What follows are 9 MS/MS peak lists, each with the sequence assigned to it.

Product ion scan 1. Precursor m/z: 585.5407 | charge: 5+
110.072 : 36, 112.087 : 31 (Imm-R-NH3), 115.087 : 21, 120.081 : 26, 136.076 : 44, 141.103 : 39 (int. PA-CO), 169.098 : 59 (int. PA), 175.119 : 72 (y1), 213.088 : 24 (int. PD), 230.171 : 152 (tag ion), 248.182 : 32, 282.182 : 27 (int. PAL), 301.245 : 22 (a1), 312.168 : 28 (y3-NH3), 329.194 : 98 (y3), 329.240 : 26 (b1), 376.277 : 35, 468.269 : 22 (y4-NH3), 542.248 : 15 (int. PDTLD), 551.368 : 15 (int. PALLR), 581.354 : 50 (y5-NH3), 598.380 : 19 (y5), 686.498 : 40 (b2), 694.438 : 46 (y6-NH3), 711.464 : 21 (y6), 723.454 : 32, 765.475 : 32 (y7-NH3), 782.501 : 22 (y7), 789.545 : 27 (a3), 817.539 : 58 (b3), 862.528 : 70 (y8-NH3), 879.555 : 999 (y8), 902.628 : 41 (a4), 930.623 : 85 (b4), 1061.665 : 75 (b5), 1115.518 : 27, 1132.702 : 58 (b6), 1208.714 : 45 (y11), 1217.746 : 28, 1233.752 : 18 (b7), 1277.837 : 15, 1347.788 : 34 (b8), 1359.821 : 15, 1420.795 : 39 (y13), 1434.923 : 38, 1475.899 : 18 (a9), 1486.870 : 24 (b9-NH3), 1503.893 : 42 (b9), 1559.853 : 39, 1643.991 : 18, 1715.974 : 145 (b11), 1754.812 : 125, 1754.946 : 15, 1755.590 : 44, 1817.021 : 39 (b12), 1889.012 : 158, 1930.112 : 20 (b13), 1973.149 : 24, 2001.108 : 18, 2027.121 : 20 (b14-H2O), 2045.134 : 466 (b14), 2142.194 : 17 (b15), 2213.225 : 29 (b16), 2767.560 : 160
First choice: [TMT6plex]-VK[TMT6plex]MIMATNRPDTLDPALLRPGR
Reliability: almost certain
Theoretical neutral mass: 2922.6665 Da; Matched intensity: 77%; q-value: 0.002; Protein match: 26S proteasome regulatory subunit 10B (PSMC6, P62333)

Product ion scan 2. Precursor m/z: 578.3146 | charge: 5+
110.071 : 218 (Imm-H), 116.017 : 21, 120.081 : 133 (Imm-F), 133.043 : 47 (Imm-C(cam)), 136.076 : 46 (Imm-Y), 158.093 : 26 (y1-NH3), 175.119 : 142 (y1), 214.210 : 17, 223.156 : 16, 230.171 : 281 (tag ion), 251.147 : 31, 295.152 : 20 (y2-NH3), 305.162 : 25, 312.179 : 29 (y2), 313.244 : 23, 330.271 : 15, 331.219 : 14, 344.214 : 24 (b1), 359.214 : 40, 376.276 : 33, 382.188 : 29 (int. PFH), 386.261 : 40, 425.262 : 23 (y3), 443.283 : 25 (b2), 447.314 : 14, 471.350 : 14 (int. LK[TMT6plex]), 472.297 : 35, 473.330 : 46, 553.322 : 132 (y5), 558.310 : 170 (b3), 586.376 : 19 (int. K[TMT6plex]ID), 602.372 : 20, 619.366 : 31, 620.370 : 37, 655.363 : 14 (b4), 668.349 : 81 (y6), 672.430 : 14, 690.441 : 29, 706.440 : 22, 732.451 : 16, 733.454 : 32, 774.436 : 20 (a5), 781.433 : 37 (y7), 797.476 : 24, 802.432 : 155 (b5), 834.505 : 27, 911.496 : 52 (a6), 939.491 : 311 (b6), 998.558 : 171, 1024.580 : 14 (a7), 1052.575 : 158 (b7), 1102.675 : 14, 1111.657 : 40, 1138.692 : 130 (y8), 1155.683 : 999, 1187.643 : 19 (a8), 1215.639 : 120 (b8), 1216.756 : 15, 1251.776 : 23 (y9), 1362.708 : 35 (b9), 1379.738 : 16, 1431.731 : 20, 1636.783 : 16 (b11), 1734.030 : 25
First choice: [TMT6plex]-NVDPFHIYFC[Carbamidomethyl]NLK[TMT6plex]IDGALHR
Reliability: almost certain
Theoretical neutral mass: 2886.5369 Da; Matched intensity: 57%; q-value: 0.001; Protein match: tRNA methyltransferase 10 homolog C (TRMT10C, Q7L0Y3)

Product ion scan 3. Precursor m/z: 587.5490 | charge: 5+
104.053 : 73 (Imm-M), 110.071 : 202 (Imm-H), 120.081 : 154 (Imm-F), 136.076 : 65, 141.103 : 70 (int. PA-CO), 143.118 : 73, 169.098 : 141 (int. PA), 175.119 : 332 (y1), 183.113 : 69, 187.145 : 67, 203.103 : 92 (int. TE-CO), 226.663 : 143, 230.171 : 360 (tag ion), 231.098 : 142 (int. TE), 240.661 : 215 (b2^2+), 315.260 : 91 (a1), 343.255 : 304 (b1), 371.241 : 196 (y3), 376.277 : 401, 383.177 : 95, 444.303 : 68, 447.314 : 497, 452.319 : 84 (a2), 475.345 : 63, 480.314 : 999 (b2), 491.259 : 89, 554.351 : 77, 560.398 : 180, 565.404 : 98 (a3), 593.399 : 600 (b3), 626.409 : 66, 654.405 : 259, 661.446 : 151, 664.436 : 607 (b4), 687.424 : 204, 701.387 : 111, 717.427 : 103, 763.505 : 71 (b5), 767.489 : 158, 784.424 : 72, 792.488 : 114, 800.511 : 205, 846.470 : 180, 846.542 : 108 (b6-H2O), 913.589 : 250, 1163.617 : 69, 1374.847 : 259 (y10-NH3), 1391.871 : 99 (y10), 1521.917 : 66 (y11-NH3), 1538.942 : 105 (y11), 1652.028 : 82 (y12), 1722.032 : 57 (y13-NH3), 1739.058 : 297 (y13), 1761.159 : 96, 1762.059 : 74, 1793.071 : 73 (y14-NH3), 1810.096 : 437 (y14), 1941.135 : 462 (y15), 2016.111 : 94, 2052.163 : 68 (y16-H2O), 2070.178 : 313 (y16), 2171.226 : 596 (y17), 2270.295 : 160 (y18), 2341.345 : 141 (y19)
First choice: [TMT6plex]-IHLAVTEMASLFPK[TMT6plex]RPALEPVR
Reliability: almost certain
Theoretical neutral mass: 2932.7090 Da; Matched intensity: 67%; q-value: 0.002; Protein match: ARF GTPase-activating protein GIT1 (GIT1, Q9Y2X7)

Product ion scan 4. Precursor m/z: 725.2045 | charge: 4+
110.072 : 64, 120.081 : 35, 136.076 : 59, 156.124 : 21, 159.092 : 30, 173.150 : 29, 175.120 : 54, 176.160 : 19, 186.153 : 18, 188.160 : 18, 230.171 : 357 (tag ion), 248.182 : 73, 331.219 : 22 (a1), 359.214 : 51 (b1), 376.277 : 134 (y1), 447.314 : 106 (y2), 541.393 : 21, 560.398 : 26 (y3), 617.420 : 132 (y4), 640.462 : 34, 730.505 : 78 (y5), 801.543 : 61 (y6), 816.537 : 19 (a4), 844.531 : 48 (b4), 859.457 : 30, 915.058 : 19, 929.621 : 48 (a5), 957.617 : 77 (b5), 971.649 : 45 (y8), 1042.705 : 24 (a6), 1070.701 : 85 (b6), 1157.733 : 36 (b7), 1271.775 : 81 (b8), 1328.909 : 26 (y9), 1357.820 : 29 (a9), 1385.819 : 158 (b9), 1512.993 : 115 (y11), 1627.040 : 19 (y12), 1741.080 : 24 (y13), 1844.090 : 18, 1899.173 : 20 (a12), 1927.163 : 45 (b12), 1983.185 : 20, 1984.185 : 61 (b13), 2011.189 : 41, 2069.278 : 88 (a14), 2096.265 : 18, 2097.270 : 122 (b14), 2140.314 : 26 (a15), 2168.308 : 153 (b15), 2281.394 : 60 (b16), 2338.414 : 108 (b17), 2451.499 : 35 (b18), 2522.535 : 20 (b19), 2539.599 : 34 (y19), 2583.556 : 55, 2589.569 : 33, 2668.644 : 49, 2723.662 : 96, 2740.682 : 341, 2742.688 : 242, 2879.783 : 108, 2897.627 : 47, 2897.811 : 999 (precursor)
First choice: [TMT6plex]-EAGK[TMT6plex]ILSNNPSK[TMT6plex]GLALGIAK[TMT6plex]
Reliability: almost certain
Theoretical neutral mass: 2896.7885 Da; Matched intensity: 69%; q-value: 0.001; Protein match: Glutathione synthetase (GSS, P48637)

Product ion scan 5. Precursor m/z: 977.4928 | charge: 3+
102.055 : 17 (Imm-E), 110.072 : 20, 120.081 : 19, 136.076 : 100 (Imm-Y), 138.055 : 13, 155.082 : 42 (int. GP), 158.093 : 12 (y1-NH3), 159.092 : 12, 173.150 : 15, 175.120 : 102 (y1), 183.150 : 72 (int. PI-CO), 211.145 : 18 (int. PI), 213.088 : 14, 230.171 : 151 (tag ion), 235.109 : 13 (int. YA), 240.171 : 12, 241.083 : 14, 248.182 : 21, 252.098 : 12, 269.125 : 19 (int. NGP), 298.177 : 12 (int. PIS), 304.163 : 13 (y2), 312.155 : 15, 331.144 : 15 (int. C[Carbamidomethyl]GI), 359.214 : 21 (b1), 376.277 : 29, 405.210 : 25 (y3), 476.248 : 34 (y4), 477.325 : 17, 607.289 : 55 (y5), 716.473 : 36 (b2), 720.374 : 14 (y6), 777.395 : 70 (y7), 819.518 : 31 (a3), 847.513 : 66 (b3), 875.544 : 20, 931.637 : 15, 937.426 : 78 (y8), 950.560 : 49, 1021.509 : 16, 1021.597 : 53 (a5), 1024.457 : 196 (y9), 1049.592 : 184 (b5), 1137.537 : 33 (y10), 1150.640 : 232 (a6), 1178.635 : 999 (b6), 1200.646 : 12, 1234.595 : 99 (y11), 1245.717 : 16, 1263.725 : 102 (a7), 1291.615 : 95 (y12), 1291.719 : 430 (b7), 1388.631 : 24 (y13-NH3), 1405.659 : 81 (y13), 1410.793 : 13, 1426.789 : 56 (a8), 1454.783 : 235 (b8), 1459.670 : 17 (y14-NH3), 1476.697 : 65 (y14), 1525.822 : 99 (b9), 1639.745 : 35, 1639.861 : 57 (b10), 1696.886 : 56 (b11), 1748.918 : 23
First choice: [TMT6plex]-EK[TMT6plex]MMAEIYANGPISC[Carbamidomethyl]GIMATER
Reliability: almost certain
Theoretical neutral mass: 2929.4576 Da; Matched intensity: 91%; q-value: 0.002; Protein match: Cathepsin Z (CTSZ, Q9UBR2)

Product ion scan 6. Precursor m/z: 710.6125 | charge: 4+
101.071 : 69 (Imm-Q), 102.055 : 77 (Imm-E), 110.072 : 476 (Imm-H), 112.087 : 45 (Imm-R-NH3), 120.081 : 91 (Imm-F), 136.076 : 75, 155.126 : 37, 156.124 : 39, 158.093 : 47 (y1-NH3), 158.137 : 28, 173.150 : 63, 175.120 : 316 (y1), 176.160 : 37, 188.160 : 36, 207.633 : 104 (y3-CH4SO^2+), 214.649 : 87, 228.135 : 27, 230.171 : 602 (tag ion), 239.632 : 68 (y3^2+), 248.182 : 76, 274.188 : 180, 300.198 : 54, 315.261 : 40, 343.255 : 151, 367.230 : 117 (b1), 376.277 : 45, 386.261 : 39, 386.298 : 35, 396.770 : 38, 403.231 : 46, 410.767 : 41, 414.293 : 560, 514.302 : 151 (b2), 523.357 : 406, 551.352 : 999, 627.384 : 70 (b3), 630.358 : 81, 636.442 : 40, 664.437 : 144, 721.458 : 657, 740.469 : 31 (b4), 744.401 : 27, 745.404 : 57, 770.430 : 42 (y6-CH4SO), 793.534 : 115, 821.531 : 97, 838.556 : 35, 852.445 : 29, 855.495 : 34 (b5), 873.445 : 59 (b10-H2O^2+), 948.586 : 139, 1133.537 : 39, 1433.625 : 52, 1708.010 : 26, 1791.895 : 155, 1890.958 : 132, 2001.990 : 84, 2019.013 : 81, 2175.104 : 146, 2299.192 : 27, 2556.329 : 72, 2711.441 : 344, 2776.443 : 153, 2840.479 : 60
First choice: [TMT6plex]-HFILDEC[Carbamidomethyl]DK[TMT6plex]M[Oxidation]LEQLDM[Oxidation]RR
Reliability: highly likely
Theoretical neutral mass: 2838.4232 Da; Matched intensity: 29%; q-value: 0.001; Protein match: Spliceosome RNA helicase DDX39B (DDX39B, Q13838)

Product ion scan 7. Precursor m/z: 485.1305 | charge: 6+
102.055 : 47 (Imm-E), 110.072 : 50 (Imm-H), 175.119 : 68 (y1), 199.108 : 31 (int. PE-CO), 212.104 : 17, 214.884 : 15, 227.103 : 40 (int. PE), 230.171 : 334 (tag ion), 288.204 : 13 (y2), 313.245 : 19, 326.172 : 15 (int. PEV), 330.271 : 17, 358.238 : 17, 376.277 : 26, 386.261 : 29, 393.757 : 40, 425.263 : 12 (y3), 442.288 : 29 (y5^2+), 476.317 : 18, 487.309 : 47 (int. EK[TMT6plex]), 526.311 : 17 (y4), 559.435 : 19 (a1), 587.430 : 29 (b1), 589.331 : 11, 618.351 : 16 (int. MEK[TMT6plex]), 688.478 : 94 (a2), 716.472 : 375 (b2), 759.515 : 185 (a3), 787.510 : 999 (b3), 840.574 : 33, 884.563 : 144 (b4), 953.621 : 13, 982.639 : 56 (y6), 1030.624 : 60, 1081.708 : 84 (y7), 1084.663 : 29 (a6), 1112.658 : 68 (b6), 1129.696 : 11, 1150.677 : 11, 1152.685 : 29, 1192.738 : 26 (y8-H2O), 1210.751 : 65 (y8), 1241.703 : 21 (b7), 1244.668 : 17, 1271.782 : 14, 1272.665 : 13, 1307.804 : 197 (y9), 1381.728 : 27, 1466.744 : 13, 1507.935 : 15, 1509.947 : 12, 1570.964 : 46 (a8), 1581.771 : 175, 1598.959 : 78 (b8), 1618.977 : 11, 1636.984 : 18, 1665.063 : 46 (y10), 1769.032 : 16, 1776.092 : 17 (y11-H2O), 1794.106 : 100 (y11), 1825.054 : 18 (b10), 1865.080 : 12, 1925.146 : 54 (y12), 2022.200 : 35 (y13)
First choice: [TMT6plex]-K[TMT6plex]EAPPMEK[TMT6plex]PEVVK[TMT6plex]THLR
Reliability: almost certain
Theoretical neutral mass: 2904.7394 Da; Matched intensity: 83%; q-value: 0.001; Protein match: Small ribosomal subunit protein uS19 (RPS15, P62841)

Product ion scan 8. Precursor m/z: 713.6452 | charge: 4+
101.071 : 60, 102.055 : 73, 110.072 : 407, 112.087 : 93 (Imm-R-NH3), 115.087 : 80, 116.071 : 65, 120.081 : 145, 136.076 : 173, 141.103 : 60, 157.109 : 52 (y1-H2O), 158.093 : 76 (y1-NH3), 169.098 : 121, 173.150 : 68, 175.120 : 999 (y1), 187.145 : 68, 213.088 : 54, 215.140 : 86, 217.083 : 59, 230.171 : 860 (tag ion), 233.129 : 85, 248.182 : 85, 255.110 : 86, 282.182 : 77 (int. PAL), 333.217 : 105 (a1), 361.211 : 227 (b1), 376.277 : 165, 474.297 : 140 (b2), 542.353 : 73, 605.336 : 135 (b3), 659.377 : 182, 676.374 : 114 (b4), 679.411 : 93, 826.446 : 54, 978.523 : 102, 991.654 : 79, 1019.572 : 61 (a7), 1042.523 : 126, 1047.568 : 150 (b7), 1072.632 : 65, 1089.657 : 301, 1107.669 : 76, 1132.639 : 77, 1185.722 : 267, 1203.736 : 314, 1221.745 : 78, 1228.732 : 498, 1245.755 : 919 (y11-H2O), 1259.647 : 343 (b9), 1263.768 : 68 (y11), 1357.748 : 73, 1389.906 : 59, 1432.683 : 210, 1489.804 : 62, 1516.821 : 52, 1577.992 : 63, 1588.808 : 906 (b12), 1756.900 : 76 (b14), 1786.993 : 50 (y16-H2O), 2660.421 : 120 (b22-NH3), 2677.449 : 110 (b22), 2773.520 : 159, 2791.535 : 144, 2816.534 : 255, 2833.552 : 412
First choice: [TMT6plex]-MIMATNRPDTLDPALLRPGRLDR
Reliability: highly likely
Theoretical neutral mass: 2850.5523 Da; Matched intensity: 49%; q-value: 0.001; Protein match: 26S proteasome regulatory subunit 10B (PSMC6, P62333)

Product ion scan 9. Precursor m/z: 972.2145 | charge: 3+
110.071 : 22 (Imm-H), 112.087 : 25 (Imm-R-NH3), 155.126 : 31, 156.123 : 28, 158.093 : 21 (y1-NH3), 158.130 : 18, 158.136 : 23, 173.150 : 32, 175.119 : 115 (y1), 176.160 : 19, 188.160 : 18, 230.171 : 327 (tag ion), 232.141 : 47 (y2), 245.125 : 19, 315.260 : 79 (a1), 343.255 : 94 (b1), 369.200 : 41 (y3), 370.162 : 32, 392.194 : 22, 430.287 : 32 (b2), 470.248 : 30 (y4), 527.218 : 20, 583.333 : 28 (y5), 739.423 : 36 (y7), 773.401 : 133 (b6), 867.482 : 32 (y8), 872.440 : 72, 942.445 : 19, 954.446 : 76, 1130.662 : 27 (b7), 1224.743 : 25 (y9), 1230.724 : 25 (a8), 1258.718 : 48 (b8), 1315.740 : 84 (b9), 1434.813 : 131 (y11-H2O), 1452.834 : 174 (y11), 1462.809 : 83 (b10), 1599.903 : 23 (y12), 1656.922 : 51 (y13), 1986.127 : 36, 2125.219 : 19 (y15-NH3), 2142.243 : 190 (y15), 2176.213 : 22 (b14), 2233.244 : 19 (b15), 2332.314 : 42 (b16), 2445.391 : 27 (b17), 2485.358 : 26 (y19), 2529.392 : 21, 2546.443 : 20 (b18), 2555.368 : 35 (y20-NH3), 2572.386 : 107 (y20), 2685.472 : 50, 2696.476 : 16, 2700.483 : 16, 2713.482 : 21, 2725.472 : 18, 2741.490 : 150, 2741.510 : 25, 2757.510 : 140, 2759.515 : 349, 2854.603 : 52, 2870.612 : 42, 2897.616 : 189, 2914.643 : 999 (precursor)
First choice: [TMT6plex]-ISGGNDK[TMT6plex]QGFPMK[TMT6plex]QGVLTHGR
Reliability: almost certain
Theoretical neutral mass: 2913.6216 Da; Matched intensity: 68%; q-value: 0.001; Protein match: Small ribosomal subunit protein eS6 (RPS6, P62753)

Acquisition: Taxonomy: Homo sapiens. The peptides result from digestion with trypsin. Acquisition was done on Q Exactive HF-X. Peaks come from MaxQuant's processed lists, in which most multiply charged fragments are given as 1+.